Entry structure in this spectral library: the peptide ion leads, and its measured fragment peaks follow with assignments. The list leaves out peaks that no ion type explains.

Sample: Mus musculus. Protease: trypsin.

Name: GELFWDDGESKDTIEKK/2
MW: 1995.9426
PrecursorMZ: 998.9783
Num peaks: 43
120.081 15 Imm-F
129.102 44 y1-H2O+
130.086 6 y1-NH3+
147.113 16 y1+
159.076 7 a2+
159.091 15 Imm-W
187.071 41 b2+
233.165 10 LF-CO internal
240.134 21 EK-H2O internal
258.143 8 EK internal
261.159 8 LF internal
272.161 13 a3+
275.208 33 y2+
300.155 100 b3+
306.158 8 FW-CO internal
334.155 11 FW internal
386.244 10 y3-H2O+
404.254 13 y3+
419.229 18 a4+
447.224 23 b4+
449.178 9 FWD internal
605.305 8 a5+
618.381 23 y5+
625.317 11 y11++
633.302 14 b5+
733.407 11 y6+
766.862 6 y13-H2O++
767.354 8 y13-NH3++
775.870 41 y13++
849.403 38 y14++
863.353 7 b7+
905.947 25 y15++
948.535 20 y8+
989.974 21 parent-H2O++
1134.602 42 y10+
1249.627 34 y11+
1346.631 9 y12-H2O+
1364.653 55 y12+
1379.569 13 b12+
1532.715 8 y13-H2O+
1550.734 45 y13+
1593.702 6 b14+
1697.796 10 y14+
ID confidence: high, 99%

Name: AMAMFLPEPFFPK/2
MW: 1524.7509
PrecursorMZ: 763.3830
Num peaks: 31
104.053 10 Imm-M
120.081 59 Imm-F
129.102 33 y1-H2O+
130.086 10 y1-NH3+
147.113 18 y1+
175.090 53 a2+
203.085 99 b2+
217.134 16 PF-CO internal
226.154 10 y2-H2O+
227.102 20 PE internal
233.164 8 FL-CO internal
244.165 45 y2+
245.128 33 PF internal
261.157 14 FL internal
274.122 100 b3+
279.116 16 MF internal
324.155 11 PEP internal
334.124 7 MAM internal
350.153 33 AMF internal
358.211 10 FLP internal
391.235 22 y3+
392.194 36 PFF internal
405.161 10 b4+
471.223 18 PEPF internal
489.252 8 MFLP internal
618.292 37 PEPFF internal
635.355 80 y5+
861.449 93 y7+
974.534 29 y8+
1121.601 22 y9+
1122.603 22 y9+ isotope
ID confidence: high, 99%

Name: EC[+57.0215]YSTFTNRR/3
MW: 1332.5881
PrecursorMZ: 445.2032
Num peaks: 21
102.055 11 a1+
112.087 5 Imm-R-NH3
120.081 20 Imm-F
133.042 4 Imm-C(cam)
136.076 64 Imm-Y
175.119 19 y1+
189.086 4 ST internal
272.070 20 b2-H2O+
347.191 5 y5++
397.716 17 y6++
432.228 6 y7-H2O++
441.232 71 y7++
513.761 10 y8-H2O++
514.256 6 y8-NH3++
522.764 100 y8++
529.288 7 y4-NH3+
594.267 4 y9-NH3++
602.779 16 y9++
676.351 11 y5-NH3+
777.394 6 y6-NH3+
864.427 5 y7-NH3+
ID confidence: high, 99%